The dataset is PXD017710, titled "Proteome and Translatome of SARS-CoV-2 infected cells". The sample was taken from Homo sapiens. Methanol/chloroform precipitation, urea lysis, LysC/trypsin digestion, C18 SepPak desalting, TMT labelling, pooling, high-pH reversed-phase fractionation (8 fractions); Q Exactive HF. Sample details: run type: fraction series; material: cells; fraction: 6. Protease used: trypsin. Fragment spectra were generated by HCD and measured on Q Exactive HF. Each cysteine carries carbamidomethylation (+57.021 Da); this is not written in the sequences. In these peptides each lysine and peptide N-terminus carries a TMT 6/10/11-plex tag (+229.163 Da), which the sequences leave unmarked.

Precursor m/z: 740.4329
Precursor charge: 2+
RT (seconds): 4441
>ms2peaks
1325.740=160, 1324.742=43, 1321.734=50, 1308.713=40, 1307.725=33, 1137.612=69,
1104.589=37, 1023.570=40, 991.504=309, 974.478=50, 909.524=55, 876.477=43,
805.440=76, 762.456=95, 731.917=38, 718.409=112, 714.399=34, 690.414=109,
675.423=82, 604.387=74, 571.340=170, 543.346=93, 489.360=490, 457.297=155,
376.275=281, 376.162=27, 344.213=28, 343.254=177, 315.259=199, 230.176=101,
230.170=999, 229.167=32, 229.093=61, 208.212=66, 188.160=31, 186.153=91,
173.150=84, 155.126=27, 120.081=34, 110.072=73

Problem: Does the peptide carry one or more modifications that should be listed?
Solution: Nope.

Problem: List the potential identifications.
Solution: INNFSADIK (prob. 99%)

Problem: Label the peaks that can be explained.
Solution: 120.081: imm F, 229.093: int NN, 230.170: cleaved tag, 315.259: a1, 343.254: b1, 376.162: int NNF, 376.275: y1, 457.297: b2, 489.360: y2, 543.346: a3, 571.340: b3, 604.387: y3, 675.423: y4, 690.414: a4, 718.409: b4, 731.917: precursor-17^2, 762.456: y5, 805.440: b5, 876.477: b6, 909.524: y6, 974.478: b7-17, 991.504: b7, 1023.570: y7, 1104.589: b8, 1137.612: y8